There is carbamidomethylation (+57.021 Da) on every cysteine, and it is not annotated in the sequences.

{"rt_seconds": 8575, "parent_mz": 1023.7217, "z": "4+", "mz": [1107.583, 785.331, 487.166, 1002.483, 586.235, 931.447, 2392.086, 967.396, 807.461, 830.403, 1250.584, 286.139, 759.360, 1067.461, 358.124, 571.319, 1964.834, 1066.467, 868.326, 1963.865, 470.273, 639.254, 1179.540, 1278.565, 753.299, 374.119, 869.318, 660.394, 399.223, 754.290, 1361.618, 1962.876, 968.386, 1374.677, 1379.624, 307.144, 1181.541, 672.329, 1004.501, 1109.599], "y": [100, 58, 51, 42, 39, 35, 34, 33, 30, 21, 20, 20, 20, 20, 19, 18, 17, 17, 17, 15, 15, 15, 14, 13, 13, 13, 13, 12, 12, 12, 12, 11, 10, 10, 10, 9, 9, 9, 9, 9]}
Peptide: [Acetyl]-VSGIQTIDTNHEDM[Oxidation]IHDAQLDYYGTTLATASSDHSVK
Confidence: very likely
Modifications: acetylation on the N-terminus and oxidation on M14 | Chemical formula: C173H267N47O66S | Calculated monoisotopic mass: 4090.8702 Da | Intensity explained: 26% | Source protein: Protein SEC13 homolog (A0A5K4F2P8) | Protein's organism: Schistosoma mansoni | Precursor neutral mass: 4090.858 Da | Order not shown by the fragments: V1-G3, Q5-D21, G24-L27, S32-D33, H34-K37
Ions assigned: 286.139 = b3, 399.223 = b4, 470.273 = y4, 672.329 = y6, 759.360 = y7, 830.403 = y8, 931.447 = y9, 1002.483 = y10, 1181.541 = y22-H2O++, 1374.677 = y14, 2392.086 = b21

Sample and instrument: Organism: Schistosoma mansoni. Recorded for this sample: material: male head; time: adult, 45 days after mouse infection; sex: male. Digest: trypsin.